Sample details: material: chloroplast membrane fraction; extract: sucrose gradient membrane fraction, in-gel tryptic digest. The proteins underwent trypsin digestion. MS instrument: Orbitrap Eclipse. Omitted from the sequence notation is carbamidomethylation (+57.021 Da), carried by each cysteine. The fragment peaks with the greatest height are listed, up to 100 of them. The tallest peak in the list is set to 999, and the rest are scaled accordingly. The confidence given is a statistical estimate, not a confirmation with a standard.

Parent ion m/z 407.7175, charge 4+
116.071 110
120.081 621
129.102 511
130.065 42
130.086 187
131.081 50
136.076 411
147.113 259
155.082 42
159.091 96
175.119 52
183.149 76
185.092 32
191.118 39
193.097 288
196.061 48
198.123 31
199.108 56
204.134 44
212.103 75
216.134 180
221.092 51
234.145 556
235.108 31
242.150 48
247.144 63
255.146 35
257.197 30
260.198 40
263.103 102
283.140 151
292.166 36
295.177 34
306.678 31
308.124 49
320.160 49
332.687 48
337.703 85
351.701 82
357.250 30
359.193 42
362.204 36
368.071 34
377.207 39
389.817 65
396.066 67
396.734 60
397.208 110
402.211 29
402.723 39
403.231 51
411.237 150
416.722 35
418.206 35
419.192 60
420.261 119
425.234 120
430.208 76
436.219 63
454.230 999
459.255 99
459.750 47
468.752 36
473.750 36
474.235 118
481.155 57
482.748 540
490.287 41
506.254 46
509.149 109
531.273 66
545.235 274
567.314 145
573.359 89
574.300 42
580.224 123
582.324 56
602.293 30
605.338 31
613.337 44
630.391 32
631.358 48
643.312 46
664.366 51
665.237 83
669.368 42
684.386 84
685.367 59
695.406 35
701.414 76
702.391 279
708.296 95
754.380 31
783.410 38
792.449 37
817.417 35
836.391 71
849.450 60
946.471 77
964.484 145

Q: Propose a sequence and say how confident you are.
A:
* KKYPGGAFDPLGYSK (prob. 99%)

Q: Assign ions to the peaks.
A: y1 = 147.113, y2 = 234.145, y3 = 397.208, y3 2+ = 199.108, y4 = 454.230, y5 = 567.314, y6 = 664.366, y6 2+ = 332.687, b2 = 257.197, b2 2+ = 129.102, b3 = 420.261, b6 = 631.358, b7 = 702.391, b7 2+ = 351.701, b8 2+ = 425.234, b9 = 964.484, b9 2+ = 482.748, b10 2+ = 531.273, y1-NH3 = 130.086, y2-H2O = 216.134, y4-H2O = 436.219, b3-NH3 = 403.231, b7-H2O = 684.386, b7-NH3 = 685.367, b8-NH3 2+ = 416.722, b9-H2O = 946.471, b9-NH3 2+ = 474.235, PG internal = 155.082, GY-CO internal = 193.097, PGG internal = 212.103, GY internal = 221.092, FD-CO internal = 235.108, FD internal = 263.103, PGGA internal = 283.140, KY internal = 292.166, GYS internal = 308.124, PGGAF internal = 430.208, PGGAFD internal = 545.235, imm F = 120.081, imm Y = 136.076

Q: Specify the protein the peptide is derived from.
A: Chlorophyll a-b binding protein, chloroplastic (KIW84_012438, A0A9D5GWC2, Pisum sativum), residues 166 to 180; it is shared, with other genes numbering 1.

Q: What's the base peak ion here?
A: m/z 454.230 corresponds to y4, i.e. the last 4 residues (GYSK), charge 1+.